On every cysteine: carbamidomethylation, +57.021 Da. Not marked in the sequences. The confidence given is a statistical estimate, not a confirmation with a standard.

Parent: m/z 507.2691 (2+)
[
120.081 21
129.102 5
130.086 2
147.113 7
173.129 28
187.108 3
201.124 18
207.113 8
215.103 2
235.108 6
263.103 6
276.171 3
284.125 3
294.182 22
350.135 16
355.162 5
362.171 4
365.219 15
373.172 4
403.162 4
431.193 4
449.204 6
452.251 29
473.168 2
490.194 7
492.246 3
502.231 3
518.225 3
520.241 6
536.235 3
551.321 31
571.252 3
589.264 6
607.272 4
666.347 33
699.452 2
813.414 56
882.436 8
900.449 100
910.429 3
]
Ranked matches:
1. ISFDVSAFK 99%
Modifications: none
Molecular formula: C48H72N10O14
Intensity explained: 88%
Cleavages seen: 8 of 8
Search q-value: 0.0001
Observed mass: 1012.524 Da
Order not fixed by the main ion series: none
Fragment assignments: {"y8+": 900.449, "y7+": 813.414, "y6+": 666.347, "y5+": 551.321, "y4+": 452.251, "a2+": 173.129, "y2+": 294.182, "imm F": 120.081, "b2+": 201.124, "internal SFD": 350.135, "y3+": 365.219, "internal SF-CO": 207.113, "y8-H2O+": 882.436, "y1+": 147.113, "internal FD": 263.103, "internal SF": 235.108, "internal SFDV": 449.204, "y1-H2O+": 129.102, "internal DVSA": 373.172, "internal FDV": 362.171, "y2-H2O+": 276.171, "internal VS": 187.108, "y1-NH3+": 130.086, "internal DV": 215.103}

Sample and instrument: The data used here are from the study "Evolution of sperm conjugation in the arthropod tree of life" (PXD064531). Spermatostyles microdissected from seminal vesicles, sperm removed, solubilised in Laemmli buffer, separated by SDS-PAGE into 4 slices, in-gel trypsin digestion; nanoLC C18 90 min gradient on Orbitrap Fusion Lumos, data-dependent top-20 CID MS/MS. Conditions of this sample: organism: Cuerna striata; material: spermatostyles (pooled from several males); extract: SDS-PAGE gel slice, in-gel tryptic digest; fraction: gel slice 3. The sample was digested using trypsin. Instrument used: Orbitrap Fusion Lumos.